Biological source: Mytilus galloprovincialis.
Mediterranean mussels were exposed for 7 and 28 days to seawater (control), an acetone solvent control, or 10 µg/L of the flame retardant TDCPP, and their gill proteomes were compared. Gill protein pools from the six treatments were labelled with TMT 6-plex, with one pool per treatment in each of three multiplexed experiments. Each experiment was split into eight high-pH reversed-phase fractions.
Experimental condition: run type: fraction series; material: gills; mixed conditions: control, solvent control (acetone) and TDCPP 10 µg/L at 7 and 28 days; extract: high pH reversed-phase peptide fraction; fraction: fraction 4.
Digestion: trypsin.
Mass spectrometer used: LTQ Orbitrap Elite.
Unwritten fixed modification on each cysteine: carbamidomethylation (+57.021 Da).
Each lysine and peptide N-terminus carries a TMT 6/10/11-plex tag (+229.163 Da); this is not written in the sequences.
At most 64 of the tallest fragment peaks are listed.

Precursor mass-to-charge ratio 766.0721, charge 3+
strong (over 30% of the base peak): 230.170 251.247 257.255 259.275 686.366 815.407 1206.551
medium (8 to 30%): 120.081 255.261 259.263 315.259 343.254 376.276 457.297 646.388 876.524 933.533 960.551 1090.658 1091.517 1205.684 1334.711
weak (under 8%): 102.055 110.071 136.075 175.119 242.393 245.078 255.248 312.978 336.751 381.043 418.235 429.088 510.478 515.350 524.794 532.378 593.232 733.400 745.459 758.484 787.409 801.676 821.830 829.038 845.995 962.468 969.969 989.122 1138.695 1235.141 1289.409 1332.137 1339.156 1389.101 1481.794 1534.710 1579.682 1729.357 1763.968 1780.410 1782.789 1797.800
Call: INNDEFEDLTNVMRK (99%)
Mods: only the fixed ones; Backbone bonds with an ion: 11 of 14; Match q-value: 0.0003; Observed mass: 2295.194 Da
Peak annotations:
m/z 376.276: y(1)
m/z 532.378: y(2)
m/z 876.524: y(5)
m/z 1090.658: y(7)
m/z 1205.684: y(8)
m/z 1334.711: y(9)
m/z 1481.794: y(10)
m/z 343.254: b(1)
m/z 457.297: b(2)
m/z 686.366: b(4)
m/z 815.407: b(5)
m/z 962.468: b(6)
m/z 1091.517: b(7)
m/z 1206.551: b(8)
m/z 1534.710: b(11)
m/z 515.350: y(2)-NH3
m/z 646.388: y(3)-NH3
m/z 745.459: y(4)-NH3
m/z 960.551: y(6)-NH3
m/z 315.259: a(1)
m/z 787.409: a(5)
m/z 102.055: immonium E
m/z 120.081: immonium F
m/z 230.170: intact tag